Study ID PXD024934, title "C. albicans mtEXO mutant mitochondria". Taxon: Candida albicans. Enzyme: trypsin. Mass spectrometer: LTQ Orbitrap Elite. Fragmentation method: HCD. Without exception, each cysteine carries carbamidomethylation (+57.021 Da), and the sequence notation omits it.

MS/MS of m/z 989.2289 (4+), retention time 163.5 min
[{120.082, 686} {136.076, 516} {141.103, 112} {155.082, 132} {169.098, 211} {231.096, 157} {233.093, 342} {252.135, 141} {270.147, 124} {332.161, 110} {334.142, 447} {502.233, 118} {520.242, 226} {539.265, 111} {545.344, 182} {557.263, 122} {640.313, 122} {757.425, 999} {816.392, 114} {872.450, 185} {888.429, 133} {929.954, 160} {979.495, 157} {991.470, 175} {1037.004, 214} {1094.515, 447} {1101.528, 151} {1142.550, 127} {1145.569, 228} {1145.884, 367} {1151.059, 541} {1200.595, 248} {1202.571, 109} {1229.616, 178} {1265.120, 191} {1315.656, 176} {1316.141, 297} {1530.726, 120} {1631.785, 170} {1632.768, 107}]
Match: YSTPAPGFGPTTFTEVLDDVNITWDKNDDPDRLEK
Confidence in the match: fairly high, 90%
Lower-ranked matches: n/a
Modified residues: none
Monoisotopic mass: 3952.8643 Da
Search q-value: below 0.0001
Measured neutral mass: 3952.886 Da
Stretches of unproven order: Y1-A5, P6-F13, N21-I22, W24-D25, N27-D28, P30-D31, R32-K35
Fragment assignments: 120.082: imm F, 136.076: imm Y, 141.103: int. PA-CO, 155.082: int. PG, 169.098: int. PA, 233.093: b(2)-H2O, 252.135: int. TPA-H2O, 270.147: int. TPA, 334.142: b(3)-H2O, 502.233: b(5)-H2O, 520.242: b(5), 545.344: y(4), 757.425: y(6), 816.392: y(13)(2+), 872.450: y(7), 929.954: y(15)(2+), 979.495: y(16)(2+), 1037.004: y(17)(2+), 1094.515: y(18)(2+), 1101.528: y(9), 1142.550: y(19)-NH3(2+), 1145.569: y(30)(3+), 1151.059: y(19)(2+), 1200.595: y(20)(2+), 1229.616: y(10), 1265.120: y(21)(2+), 1315.656: y(22)(2+), 1530.726: y(12), 1631.785: y(13)